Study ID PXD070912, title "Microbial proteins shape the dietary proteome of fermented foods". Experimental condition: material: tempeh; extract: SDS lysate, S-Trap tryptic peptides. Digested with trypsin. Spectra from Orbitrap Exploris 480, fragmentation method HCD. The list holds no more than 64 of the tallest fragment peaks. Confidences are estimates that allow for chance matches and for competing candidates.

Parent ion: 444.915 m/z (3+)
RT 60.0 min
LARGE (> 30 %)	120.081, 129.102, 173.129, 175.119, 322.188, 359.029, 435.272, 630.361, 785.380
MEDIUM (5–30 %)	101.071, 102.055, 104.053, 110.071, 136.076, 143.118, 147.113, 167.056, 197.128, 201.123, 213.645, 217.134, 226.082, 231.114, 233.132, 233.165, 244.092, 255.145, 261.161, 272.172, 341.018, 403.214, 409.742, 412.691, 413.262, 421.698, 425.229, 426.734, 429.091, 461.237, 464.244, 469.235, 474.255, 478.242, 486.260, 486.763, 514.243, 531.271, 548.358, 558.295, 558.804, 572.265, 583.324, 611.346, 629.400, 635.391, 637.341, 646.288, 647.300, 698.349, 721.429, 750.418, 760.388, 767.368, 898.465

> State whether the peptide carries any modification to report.
Modifications to report: none.

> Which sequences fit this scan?
LRSPEDSIIFR
How sure: very strong

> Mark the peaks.
435.272 [y(3)] | 120.081 [imm F] | 785.380 [b(7)] | 175.119 [y(1)] | 322.188 [y(2)] | 698.349 [b(6)] | 767.368 [b(7)-H2O] | 548.358 [y(4)] | 583.324 [b(5)] | 635.391 [y(5)] | 750.418 [y(6)] | 102.055 [imm E] | 898.465 [b(8)]